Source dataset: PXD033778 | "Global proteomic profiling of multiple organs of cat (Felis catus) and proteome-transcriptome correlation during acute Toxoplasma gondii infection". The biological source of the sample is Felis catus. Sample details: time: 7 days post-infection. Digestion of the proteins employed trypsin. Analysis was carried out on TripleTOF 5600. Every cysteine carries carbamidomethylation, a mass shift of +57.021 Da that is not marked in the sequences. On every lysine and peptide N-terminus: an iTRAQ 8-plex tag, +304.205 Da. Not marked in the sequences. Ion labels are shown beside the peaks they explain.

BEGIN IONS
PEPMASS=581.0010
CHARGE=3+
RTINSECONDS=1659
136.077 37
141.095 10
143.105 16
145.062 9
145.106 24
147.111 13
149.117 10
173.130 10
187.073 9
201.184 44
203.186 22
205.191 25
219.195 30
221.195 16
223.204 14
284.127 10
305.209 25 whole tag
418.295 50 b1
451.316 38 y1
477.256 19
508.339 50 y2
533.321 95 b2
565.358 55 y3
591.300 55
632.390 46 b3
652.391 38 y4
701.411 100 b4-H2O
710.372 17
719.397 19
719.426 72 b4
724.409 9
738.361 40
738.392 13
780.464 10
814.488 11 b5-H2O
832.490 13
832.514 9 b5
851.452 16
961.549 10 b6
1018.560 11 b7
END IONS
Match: IDVSIEGASGGK 99%
Mods: only the fixed ones
Backbone bonds with an ion: 11 of 11
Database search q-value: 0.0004
Observed mass: 1739.981 Da